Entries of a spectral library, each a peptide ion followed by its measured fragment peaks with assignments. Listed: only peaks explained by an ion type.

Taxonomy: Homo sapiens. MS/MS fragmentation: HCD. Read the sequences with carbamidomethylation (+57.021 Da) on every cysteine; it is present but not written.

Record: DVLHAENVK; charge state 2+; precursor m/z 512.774
110.071[339] H immonium | 129.102[242] y1-H2O+ | 130.086[200] y1-NH3+ | 147.112[287] y1+ | 187.107[854] a2+
209.103[86] int HA | 215.102[591] b2+ | 223.155[57] int LH-CO | 246.180[85] y2+ | 251.150[156] int LH
315.128[94] int AEN | 349.184[999] y6++ | 360.222[97] y3+ | 405.726[628] y7++ | 437.249[81] a4+
452.186[115] int HAEN | 455.261[62] y8++ | 465.245[221] b4+ | 471.255[68] y4-H2O+ | 489.264[170] y4+
504.266[60] parent-NH3++ | 536.283[92] b5+ | 560.302[929] y5+ | 665.328[143] b6+ | 680.343[59] y6-NH3+
697.361[914] y6+ | 779.365[316] b7+ | 810.443[400] y7+ | 878.437[157] b8+
Confidence: 99%

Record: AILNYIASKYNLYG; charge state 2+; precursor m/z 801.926
136.075[999] Y immonium | 157.134[491] a2+ | 185.128[570] b2+ | 200.139[158] int LN-CO | 216.133[88] int SK
228.134[497] int LN | 239.102[643] y2+ | 278.112[241] int NY | 391.198[484] int LNY | 412.254[123] b4+
462.234[428] int NYIA | 558.289[191] b5-NH3+ | 575.314[724] b5+ | 844.418[547] y7+ | 915.460[659] y8+
1028.540[428] y9+ | 1191.606[151] y10+ | 1251.684[149] b11+ | 1305.655[230] y11+
Confidence: 99%